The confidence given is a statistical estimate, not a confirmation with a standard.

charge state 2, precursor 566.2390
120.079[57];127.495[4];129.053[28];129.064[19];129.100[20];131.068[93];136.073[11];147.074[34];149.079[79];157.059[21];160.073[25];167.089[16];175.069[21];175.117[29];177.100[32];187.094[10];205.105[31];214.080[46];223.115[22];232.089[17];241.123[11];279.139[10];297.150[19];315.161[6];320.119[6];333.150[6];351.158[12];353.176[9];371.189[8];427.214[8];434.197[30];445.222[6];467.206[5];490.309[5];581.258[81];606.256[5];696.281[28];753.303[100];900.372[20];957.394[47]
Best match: SSGFGDFGSDR
Estimated confidence: very strong
Mods: none
Precursor mass error: +0.5 ppm
Intensity explained: 52%
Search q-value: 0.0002
Measured neutral mass: 1130.463 Da
Stretches of unproven order: G8-D10
Fragment ions: 120.079 = Imm-F; 147.074 = a(2); 157.059 = b(2)-H2O; 175.069 = b(2); 175.117 = y(1); 214.080 = b(3)-H2O; 232.089 = b(3); 320.119 = int(FGD); 434.197 = y(4); 581.258 = y(5); 696.281 = y(6); 753.303 = y(7); 900.372 = y(8); 957.394 = y(9)

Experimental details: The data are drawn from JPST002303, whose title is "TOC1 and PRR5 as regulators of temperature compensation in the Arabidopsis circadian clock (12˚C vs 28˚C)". The sample was prepared from Arabidopsis thaliana. The digest was prepared with trypsin. Instrument and fragmentation method: Orbitrap Exploris 480, HCD.